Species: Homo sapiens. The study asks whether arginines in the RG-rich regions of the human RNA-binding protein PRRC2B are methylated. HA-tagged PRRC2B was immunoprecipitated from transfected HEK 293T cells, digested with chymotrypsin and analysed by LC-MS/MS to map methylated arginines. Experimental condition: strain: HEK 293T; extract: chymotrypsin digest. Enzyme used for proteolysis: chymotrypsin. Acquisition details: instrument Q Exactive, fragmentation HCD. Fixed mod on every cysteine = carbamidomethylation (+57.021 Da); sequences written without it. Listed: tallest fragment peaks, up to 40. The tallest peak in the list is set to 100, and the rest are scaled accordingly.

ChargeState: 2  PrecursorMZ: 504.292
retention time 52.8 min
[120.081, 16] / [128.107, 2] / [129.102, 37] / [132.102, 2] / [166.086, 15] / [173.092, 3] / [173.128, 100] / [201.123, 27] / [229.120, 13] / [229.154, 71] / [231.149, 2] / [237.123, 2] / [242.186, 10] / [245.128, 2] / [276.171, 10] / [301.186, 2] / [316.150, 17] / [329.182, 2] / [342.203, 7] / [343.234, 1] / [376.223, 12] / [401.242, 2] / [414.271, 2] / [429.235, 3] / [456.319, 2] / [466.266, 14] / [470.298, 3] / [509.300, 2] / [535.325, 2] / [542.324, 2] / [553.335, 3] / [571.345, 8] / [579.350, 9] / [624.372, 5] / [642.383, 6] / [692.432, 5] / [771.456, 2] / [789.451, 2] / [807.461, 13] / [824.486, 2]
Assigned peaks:
m/z 120.081: imm F
m/z 166.086: y1
m/z 173.092: int(TA)
m/z 173.128: a2
m/z 201.123: b2
m/z 229.120: int(LD)
m/z 237.123: y2
m/z 242.186: int(LK)
m/z 301.186: int(KTA)
m/z 316.150: b3
m/z 342.203: int(LDL)
m/z 343.234: int(LKT)
m/z 401.242: a4
m/z 414.271: int(LKTA)
m/z 429.235: b4
m/z 456.319: int(LLKT)
m/z 466.266: y4
m/z 470.298: int(DLLK)
m/z 542.324: b5
m/z 579.350: y5
m/z 692.432: y6
m/z 771.456: b7
m/z 789.451: y7-H2O
m/z 807.461: y7
m/z 824.486: b8-H2O
Candidates:
1. SLDLLKTAF (confident)
PTMs: none | Share of listed intensity explained: 62% | Backbone bonds with an ion: 6 of 8 | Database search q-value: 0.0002 | Protein: Large ribosomal subunit protein mL44 (MRPL44, Q9H9J2) | Neutral mass: 1006.569 Da | Residues whose order the peaks leave open: S1-L2, K6-T7